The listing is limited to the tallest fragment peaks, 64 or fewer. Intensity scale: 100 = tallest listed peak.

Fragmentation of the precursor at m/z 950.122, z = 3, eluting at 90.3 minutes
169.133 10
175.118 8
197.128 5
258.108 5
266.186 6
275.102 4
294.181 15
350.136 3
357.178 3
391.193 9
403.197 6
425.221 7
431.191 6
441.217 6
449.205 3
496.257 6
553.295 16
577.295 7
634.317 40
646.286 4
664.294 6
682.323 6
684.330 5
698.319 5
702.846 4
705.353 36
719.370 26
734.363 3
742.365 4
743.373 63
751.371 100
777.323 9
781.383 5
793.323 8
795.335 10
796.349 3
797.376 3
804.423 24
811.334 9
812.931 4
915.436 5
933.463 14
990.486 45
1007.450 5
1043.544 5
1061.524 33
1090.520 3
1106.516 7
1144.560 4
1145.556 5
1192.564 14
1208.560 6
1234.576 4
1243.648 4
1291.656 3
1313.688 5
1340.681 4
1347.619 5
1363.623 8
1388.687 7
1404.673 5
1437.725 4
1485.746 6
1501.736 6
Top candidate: EYGVSQM(+15.99)PVVGAEPPVMAGEVAGSVSER
Probability: 98%
Could also be: none
Modified residues: oxidation on M7 | Molecular formula: C121H194N32O43S2 | Intensity explained: 62% | Bonds covered: 19 of 27 | Protein: Probable cystathionine beta-synthase Rv1077 (cbs, P9WP51) | Position in protein: 362-389 | Neutral mass: 2847.344 Da
What each peak is:
ion	m/z
y15^2	743.37
y10	990.49
y6	634.32
y7	705.35
y11	1061.52
y8	804.42
int PVVGAE	553.30
int PPV	294.18
y9	933.46
y12	1192.56
int PV-CO	169.13
y3	391.19
b7	811.33
b13	1363.62
y1	175.12
b7-H2O	793.32
int PPVM	425.22
b10	1106.52
y14	1388.69
y5	577.30
b6	664.29
b4-H2O	431.19
int PPVMA	496.26
y15	1485.75
int GAE	258.11
b9	1007.45
int PV	197.13
b2-H2O	275.10
b6-H2O	646.29
b12	1234.58
b4	449.21
y15-H2O^2	734.36
b3	350.14
int VGAE	357.18

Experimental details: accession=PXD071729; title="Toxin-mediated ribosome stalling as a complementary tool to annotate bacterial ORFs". The sample derives from Mycobacterium tuberculosis H37Rv. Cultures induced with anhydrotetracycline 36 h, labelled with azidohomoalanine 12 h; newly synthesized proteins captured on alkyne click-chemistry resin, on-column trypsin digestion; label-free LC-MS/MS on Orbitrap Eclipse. The proteins were cleaved with trypsin. Instrument | Orbitrap Eclipse.